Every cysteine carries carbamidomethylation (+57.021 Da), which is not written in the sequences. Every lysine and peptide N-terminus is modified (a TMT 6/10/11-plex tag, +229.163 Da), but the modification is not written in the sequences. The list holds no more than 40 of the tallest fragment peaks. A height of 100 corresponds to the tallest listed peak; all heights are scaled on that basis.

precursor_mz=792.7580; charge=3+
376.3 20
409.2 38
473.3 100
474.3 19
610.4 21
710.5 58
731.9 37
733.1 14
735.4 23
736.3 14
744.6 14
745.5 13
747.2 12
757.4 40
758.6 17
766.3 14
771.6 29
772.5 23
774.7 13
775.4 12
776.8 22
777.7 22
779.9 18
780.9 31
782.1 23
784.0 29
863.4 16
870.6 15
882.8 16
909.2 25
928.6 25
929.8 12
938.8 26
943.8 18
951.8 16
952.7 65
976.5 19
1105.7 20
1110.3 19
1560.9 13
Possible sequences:
* INYDQLEENASLFHPK 99%
Modified residues: only the fixed ones; Calculated mass: 2375.2527 Da; Precursor error: -0.2 ppm; Cleavages seen: 9 of 15; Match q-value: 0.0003; Termini: one end was not made by the enzyme; Residues the ladder does not order: I1-D4, E7-A10
Marked peaks:
376.3 → y1 +K
473.3 → y2 +P
610.4 → y3 +H
757.4 → y4 +F
870.6 → y5 +L
735.4 → b4
863.4 → b5 +Q
976.5 → b6 +L
710.5 → b10++
952.7 → b14++
474.3 → y2 M+1
736.3 → b4 M+1
758.6 → y4 M+1

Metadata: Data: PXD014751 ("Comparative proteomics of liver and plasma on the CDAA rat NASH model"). This sample is of Rattus norvegicus origin. Sample conditions: strain: Han Wistar (RjHan:WI); time: 12 weeks on diet; diet: CDAA and CSAA animals mixed in one TMT plex. Proteins were digested with trypsin. Tandem mass spectra were obtained on Orbitrap Fusion Lumos by means of CID fragmentation. Expect fragment mass errors of up to 0.5 m/z.